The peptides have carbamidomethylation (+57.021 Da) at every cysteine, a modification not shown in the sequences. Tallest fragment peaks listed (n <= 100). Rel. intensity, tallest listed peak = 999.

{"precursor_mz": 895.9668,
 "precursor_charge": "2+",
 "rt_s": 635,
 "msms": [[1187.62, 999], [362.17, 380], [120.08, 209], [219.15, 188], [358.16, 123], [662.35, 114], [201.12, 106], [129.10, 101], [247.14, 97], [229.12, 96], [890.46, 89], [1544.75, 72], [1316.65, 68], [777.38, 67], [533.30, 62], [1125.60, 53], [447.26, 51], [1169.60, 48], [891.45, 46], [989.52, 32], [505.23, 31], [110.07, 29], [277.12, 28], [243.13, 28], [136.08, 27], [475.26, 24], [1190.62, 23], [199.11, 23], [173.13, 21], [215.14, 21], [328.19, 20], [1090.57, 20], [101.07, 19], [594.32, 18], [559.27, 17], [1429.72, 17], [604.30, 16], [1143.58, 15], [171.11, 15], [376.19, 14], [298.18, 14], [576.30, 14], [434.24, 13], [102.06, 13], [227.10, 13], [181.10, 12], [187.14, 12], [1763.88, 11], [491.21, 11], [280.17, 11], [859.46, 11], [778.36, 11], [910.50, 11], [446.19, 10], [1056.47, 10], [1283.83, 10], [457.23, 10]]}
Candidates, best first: {"FVDLEPTVIDEVRTGT": 0.99}
PTMs: none
Elemental formula: C79H127N19O28
Share of listed intensity explained: 86%
Bond coverage: 11 of 15
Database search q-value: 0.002
Residues the ladder does not order: F1-V2, R13-T16
Labelled peaks:
- 102.06: y1-H2O
- 120.08: imm(F)
- 171.11: int. PT-CO
- 173.13: int. TV-CO
- 181.10: int. PT-H2O
- 199.11: int. PT
- 201.12: int. TV
- 215.14: int. LE-CO
- 219.15: a2
- 227.10: int. EP
- 229.12: int. DL
- 243.13: int. LE
- 247.14: b2
- 280.17: int. PTV-H2O
- 298.18: int. PTV
- 328.19: int. VDL
- 358.16: int. DLE
- 362.17: b3
- 434.24: y4
- 447.26: a4
- 457.23: int. VDLE
- 475.26: b4
- 533.30: y5
- 576.30: a5
- 594.32: y11^2
- 604.30: b5
- 662.35: y6
- 777.38: y7
- 890.46: y8
- 989.52: y9
- 1090.57: y10
- 1169.60: y11-H2O
- 1187.62: y11
- 1316.65: y12
- 1544.75: y14

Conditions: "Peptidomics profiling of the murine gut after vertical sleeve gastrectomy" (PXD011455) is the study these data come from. Sample organism: Mus musculus. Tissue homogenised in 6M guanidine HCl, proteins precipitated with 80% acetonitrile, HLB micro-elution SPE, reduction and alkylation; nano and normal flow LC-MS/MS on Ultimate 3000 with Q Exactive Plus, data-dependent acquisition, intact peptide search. Experimental condition: extract: 80% acetonitrile supernatant, HLB solid phase extraction, reduced and alkylated peptides. Was there a digestion step? No, the peptides were measured without protease treatment.